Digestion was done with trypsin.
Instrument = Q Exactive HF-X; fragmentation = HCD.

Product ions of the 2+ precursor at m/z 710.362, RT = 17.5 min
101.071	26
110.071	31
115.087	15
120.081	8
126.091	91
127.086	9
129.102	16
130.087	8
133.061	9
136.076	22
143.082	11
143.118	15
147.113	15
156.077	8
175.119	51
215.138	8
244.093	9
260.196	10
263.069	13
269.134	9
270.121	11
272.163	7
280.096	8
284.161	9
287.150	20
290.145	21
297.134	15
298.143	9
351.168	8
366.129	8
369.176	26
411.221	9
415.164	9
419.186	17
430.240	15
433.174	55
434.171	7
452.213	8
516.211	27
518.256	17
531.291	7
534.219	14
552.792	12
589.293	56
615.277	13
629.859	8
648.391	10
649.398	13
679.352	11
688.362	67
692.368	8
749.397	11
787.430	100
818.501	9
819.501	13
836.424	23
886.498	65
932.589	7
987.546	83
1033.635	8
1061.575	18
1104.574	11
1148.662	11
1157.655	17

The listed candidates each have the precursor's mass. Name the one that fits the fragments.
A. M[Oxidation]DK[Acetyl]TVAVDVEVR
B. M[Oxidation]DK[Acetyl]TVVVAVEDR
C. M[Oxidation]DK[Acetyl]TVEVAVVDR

M[Oxidation]DK[Acetyl]TVVVAVEDR, choice B.

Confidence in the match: almost certain, 99%
Matched peaks:
787.43,y7
126.09,imm. K(ac)-NH3
987.55,y9
688.36,y6
886.50,y8
589.29,y5
433.17,b3
175.12,y1
516.21,b4-H2O
369.18,b3-CH4SO
290.15,y2
518.26,y4
419.19,y3
1157.66,y10
143.12,imm. K(ac)
534.22,b4
615.28,b5-H2O
263.07,b2
415.16,b3-H2O